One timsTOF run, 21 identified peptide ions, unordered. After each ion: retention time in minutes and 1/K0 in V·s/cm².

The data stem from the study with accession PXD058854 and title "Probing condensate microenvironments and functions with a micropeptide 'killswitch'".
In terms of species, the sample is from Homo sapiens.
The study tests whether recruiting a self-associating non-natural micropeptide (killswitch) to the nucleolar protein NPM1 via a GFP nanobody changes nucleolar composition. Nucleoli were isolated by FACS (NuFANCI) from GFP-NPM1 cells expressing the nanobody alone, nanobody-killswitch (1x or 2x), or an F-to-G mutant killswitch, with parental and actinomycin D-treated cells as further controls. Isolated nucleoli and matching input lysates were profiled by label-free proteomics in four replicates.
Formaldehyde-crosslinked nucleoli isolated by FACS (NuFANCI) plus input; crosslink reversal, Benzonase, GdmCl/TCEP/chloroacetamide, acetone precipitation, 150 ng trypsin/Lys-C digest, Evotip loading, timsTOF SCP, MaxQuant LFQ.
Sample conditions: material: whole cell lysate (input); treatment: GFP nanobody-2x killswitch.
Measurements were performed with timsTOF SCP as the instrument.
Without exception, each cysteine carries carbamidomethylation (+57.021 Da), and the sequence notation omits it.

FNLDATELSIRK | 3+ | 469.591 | 35.9 min | 0.773
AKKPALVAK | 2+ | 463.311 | 11.1 min | 0.832
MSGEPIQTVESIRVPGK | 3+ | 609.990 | 36.6 min | 0.901
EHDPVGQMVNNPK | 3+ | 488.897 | 18.0 min | 0.807
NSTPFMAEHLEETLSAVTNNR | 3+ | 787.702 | 49.0 min | 1.021
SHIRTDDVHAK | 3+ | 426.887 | 10.7 min | 0.729
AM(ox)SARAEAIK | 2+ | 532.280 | 12.8 min | 0.875
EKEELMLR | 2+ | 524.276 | 20.2 min | 0.862
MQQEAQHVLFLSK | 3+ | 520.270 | 31.4 min | 0.819
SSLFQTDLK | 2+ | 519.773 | 32.4 min | 0.855
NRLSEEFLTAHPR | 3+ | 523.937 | 26.4 min | 0.808
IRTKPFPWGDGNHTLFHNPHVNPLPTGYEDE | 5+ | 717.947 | 40.0 min | 0.982
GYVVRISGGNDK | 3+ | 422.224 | 18.8 min | 0.731
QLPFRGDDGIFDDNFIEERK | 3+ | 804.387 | 43.4 min | 0.997
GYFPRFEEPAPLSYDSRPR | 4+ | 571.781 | 38.5 min | 0.868
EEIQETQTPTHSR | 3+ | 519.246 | 12.2 min | 0.829
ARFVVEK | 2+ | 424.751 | 14.7 min | 0.790
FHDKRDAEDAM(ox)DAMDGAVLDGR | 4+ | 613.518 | 33.0 min | 0.857
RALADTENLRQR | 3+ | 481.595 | 13.8 min | 0.817
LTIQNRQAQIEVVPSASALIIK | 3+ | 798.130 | 45.0 min | 1.080
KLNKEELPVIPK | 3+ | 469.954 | 25.5 min | 0.844